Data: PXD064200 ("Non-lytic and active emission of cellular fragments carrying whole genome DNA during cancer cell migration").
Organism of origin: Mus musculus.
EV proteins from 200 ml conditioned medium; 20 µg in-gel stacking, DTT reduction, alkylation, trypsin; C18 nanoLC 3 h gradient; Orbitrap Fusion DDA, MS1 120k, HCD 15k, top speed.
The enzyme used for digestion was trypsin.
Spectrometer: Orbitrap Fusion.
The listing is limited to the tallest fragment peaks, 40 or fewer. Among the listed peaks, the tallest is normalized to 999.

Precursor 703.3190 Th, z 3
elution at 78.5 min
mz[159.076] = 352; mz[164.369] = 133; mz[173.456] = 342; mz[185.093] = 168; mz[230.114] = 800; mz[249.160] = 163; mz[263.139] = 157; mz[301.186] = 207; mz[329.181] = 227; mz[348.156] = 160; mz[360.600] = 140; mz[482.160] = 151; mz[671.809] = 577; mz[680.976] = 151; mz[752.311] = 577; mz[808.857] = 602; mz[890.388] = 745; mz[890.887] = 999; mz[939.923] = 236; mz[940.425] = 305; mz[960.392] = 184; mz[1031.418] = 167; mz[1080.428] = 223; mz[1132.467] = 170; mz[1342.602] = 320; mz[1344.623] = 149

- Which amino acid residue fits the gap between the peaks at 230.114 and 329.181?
  Gap of 99.067 observed, consistent with residue mass 99.068 for valine (V).

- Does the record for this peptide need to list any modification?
  The answer is yes: carboxymethylation on C7 and carboxymethylation on C16.

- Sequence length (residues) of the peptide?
  18 residues long.

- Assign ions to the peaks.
  890.887 y(14)++ 13C, 230.114 b(3), 890.388 y(14)++, 808.857 y(13)++, 671.809 y(11)++, 752.311 y(12)++, 159.076 b(2), 1342.602 y(11), 940.425 y(15)++ 13C, 939.923 y(15)++, 329.181 b(4), 301.186 a(4), 960.392 y(7), 1132.467 y(9), 1031.418 y(8), 263.139 internal VY

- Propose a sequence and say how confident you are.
  TGAVYLC(cm)PLTAHKDDC(cm)ER
Confidence in the match: high, 99%

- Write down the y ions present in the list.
  y7, y8, y9, y11, y12, y13, y14 and y15.

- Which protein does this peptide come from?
  Integrin alpha-3 (Itga3, Q62470), residues 88 to 105.

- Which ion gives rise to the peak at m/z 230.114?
  The m/z 230.114 peak is b(3), meaning the first 3 residues (TGA), charge 1+.